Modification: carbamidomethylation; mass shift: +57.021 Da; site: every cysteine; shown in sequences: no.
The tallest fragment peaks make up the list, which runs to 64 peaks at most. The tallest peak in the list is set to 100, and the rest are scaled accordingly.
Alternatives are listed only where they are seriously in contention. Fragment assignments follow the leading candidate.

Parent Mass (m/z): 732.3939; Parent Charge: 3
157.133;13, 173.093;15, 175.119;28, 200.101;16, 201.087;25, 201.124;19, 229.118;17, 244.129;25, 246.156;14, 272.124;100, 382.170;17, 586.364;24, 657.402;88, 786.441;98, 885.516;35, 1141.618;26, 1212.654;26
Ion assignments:
y1	175.119
y6	586.364
y7	657.402
y8	786.441
y9	885.516
y12	1141.618
y13	1212.654
b3	272.124
a3	244.129
internal AE-CO	173.093
internal AQ	200.101
internal AE	201.087
internal EV-CO	201.124
internal EV	229.118
Best hit: DGVVAEVLAEAGAQVEAGAALVR, probability 90%
Modifications: none | Calculated monoisotopic mass: 2194.1594 Da | Mass error: +0.2 ppm | Taxon: Ruegeria pomeroyi | Observed mass: 2194.160 Da

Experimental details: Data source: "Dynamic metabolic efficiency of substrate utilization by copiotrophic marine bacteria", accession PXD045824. The study's record names Alteromonas macleodii and Ruegeria pomeroyi DSS-3. Conditions of this sample: strain: DSS-3; material: cells; medium: acetate. Proteolysis was carried out with trypsin. Which instrument? Orbitrap Fusion.